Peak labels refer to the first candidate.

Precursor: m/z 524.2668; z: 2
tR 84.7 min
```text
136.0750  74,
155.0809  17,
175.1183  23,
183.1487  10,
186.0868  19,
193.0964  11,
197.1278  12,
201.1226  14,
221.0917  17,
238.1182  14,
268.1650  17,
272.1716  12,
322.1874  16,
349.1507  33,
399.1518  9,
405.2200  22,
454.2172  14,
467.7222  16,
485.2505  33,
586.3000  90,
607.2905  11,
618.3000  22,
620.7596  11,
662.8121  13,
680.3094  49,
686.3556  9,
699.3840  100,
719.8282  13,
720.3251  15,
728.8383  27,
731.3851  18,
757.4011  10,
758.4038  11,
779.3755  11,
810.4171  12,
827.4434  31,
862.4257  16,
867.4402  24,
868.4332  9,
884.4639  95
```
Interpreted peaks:
- Imm-Y, 136.08
- y1, 175.12
- GQ internal, 186.09
- a2, 193.10
- b2, 221.09
- y2, 322.19
- b3, 349.15
- y6-H2O++, 405.22
- y3, 485.25
- y4, 586.30
- y5, 699.38
- y6-NH3, 810.42
- y6, 827.44
- y7-NH3, 867.44
- y7, 884.46
Likeliest peptide: YGQLTYFR
Confidence: secure, 99%
Lower-ranked matches: none
Mods: none
Monoisotopic mass: 1046.5185 Da
Precursor mass error: +0.5 ppm
Explained intensity: 61%
Cleavages seen: 7 of 7
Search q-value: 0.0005
Neutral mass: 1046.519 Da
Order not fixed by the main ion series: none

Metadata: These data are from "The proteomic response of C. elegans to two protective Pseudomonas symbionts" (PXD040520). Derived from Caenorhabditis elegans. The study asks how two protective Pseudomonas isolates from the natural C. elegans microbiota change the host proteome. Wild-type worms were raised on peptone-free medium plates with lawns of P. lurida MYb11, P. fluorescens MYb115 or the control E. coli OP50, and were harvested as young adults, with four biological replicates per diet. Sample details: material: whole body; genotype: wild type; treatment: Escherichia coli OP50 (control); time: 12 h post L4 (young adult); medium: peptone-free medium plates. Proteins were cut into peptides with trypsin. MS2 spectra: HCD, acquired on Orbitrap Fusion Lumos.